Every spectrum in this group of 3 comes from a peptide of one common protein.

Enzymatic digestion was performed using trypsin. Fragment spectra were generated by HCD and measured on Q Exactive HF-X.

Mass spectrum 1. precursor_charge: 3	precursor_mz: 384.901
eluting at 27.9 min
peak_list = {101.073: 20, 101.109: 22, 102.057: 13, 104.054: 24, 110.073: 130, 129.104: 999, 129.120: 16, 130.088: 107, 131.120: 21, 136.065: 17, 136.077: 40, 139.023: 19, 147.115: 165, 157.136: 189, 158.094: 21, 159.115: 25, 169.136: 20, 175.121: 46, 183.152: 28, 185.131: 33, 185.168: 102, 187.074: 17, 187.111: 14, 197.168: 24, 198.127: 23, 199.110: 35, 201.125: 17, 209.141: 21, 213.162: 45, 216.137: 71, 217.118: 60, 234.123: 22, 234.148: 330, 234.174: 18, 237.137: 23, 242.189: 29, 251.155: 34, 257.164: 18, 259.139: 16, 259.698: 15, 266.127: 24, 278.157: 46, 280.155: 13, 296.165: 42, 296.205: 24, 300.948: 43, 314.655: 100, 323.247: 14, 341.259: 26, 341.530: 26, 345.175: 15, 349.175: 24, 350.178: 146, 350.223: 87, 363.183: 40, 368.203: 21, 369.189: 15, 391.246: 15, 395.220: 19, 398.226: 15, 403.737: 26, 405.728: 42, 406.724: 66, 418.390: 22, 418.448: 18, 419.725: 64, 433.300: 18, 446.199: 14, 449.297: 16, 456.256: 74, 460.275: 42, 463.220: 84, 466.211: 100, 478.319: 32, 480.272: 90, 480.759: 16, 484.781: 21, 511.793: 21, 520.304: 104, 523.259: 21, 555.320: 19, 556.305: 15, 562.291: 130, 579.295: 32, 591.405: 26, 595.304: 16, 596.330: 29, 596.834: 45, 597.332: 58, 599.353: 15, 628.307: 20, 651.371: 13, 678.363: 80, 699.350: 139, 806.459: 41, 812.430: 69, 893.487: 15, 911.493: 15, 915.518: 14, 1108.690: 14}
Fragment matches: y1 +K at 147.115, y2 +S at 234.148, y3 +D at 349.175, y4 +N at 463.220, y5 +V at 562.291, y6 +H at 699.350, y6++ at 350.178, y7 +I at 812.430, y7++ at 406.724, y8++ +V at 456.256, y9++ +K at 520.304, b2 +LK at 242.189, b3 +V at 341.259, b5 +IH at 591.405, b5++ at 296.205, b8++ +VND at 460.275, y1-H2O at 129.104, y1-NH3 at 130.088, y2-H2O at 216.137, y2-NH3 at 217.118, y8-H2O at 893.487, y9-NH3++ at 511.793, b3-H2O at 323.247, internal-VIH at 350.223, internal-HVND at 466.211, internal-KVIH at 478.319, imm(K) at 101.109, imm(H) at 110.073
Interpretation: LKVIHVNDSK, confident, 99%

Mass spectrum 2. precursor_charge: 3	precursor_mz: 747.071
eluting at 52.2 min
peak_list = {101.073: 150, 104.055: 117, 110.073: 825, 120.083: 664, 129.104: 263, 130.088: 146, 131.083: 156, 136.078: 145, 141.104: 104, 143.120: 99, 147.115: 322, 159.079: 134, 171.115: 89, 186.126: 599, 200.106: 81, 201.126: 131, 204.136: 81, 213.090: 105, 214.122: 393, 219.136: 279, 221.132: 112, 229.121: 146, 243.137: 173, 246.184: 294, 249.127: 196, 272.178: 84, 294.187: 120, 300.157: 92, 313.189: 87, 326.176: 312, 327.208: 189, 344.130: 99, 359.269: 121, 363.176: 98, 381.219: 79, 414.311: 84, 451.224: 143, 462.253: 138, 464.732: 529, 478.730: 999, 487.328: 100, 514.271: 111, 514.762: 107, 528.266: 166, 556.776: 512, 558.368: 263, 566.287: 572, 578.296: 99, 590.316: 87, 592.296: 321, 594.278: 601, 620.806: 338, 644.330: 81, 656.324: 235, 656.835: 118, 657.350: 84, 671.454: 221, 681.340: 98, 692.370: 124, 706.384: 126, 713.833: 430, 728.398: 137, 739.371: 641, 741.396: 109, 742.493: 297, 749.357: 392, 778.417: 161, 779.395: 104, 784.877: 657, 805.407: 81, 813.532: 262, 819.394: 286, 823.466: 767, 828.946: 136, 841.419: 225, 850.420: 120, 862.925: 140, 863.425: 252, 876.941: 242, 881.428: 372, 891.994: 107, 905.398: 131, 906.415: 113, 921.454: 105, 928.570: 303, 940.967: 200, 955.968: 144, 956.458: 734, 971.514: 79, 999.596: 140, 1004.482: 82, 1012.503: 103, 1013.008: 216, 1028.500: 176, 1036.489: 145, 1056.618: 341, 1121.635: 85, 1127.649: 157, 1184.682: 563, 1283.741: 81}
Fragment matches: y1 +K at 147.115, y2 +V at 246.184, y3 +I at 359.269, y4 +Q at 487.328, y5 +A at 558.368, y6 +I at 671.454, y7 +A at 742.493, y8 +A at 813.532, y10 +AD at 999.596, y11 +G at 1056.618, y12 +A at 1127.649, y13 +G at 1184.682, y14 +V at 1283.741, y18++ at 823.466, y19++ +H at 891.994, b3 +[Gln->pyro-Glu]-QIT at 326.176, b5 +MH at 594.278, b8 +PGA at 819.394, b9 +H at 956.458, b9++ at 478.730, b10++ +V at 528.266, b11++ +G at 556.776, b12++ +A at 592.296, b13++ +G at 620.806, b14++ +A at 656.324, b15++ +D at 713.833, b16++ +A at 749.357, b17++ +A at 784.877, b18++ +I at 841.419, b19++ +A at 876.941, b20++ +Q at 940.967, y1-H2O at 129.104, y1-NH3 at 130.088, a5 at 566.287, precursor-NH3+++ at 741.396, internal-AQ at 200.106, internal-IAQ at 313.189, internal-AAIA at 327.208, internal-PGAHV at 462.253, imm(Q) at 101.073, imm(M) at 104.055, imm(H) at 110.073
Interpretation: [Gln->pyro-Glu]-QITMHPGAHVGAGADAAIAQIVK, confident, 99%

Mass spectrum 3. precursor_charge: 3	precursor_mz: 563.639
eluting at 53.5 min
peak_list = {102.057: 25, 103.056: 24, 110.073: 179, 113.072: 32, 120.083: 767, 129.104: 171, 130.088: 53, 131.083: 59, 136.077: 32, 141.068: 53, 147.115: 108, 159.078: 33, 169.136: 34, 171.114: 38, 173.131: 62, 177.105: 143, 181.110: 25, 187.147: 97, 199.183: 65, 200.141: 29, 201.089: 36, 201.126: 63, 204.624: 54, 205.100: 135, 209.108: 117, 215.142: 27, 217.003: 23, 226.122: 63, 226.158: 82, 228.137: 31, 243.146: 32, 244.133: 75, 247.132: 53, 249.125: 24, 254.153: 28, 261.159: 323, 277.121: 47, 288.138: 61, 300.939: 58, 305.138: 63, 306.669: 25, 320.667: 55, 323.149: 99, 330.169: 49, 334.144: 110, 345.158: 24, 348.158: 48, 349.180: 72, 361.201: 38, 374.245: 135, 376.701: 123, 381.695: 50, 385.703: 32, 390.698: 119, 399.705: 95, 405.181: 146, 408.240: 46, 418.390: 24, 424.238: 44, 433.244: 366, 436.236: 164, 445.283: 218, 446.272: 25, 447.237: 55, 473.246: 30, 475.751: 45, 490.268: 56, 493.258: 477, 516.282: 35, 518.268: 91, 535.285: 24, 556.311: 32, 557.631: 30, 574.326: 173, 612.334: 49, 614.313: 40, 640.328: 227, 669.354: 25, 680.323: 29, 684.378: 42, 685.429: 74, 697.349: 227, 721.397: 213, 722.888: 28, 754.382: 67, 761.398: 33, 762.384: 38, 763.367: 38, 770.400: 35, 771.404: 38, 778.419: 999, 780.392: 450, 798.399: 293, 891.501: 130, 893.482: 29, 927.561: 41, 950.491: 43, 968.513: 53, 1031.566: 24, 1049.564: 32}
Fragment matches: y1 +K at 147.115, y2 +N at 261.159, y2++ at 131.083, y3 +L at 374.245, y4 +A at 445.283, y5 +E at 574.326, y6 +F at 721.397, y6++ at 361.201, y7 +G at 778.419, y8 +I at 891.501, b2 +HA at 209.108, b3 +N at 323.149, b4 +I at 436.236, b5 +G at 493.258, b5++ at 247.132, b6 +F at 640.328, b6++ at 320.667, b7 +G at 697.349, b7++ at 349.180, b8 +T at 798.399, b8++ at 399.705, b10 +IG at 968.513, y1-H2O at 129.104, y1-NH3 at 130.088, y2-H2O at 243.146, y2-NH3 at 244.133, y5-H2O at 556.311, y7-NH3 at 761.398, y10-H2O at 1031.566, y10-H2O++ at 516.282, b3-H2O at 305.138, b7-NH3 at 680.323, b8-H2O at 780.392, b8-H2O++ at 390.698, b9-H2O++ at 447.237, b10-H2O at 950.491, b10-H2O++ at 475.751, a2 at 181.110, a4 at 408.240, a6 at 612.334, a7 at 669.354, a8 at 770.400, precursor-H2O+++ at 557.631, internal-GT-H2O at 141.068, internal-GT at 159.078, internal-IG at 171.114, internal-GF-CO at 177.105, internal-TI-CO at 187.147, internal-NI-CO at 200.141, internal-EA at 201.089, internal-GF at 205.100, internal-TI at 215.142, internal-NI at 228.137, internal-FE-CO at 249.125, internal-FE at 277.121, internal-GFE at 334.144, internal-FEA at 348.158, internal-GFEA at 405.181, imm(E) at 102.057, imm(H) at 110.073, imm(F) at 120.083
Interpretation: HANIGFGTIGFEALNK, confident, 99%

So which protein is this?
Probable endonuclease 4 (nfo, A0AAW9K0E1, Carnobacterium maltaromaticum).

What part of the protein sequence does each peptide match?
QITMHPGAHVGAGADAAIAQIVK (106-128), LKVIHVNDSK (210-219), HANIGFGTIGFEALNK (229-244).

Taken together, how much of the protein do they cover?
The covered part amounts to 49 of 301 residues (16%).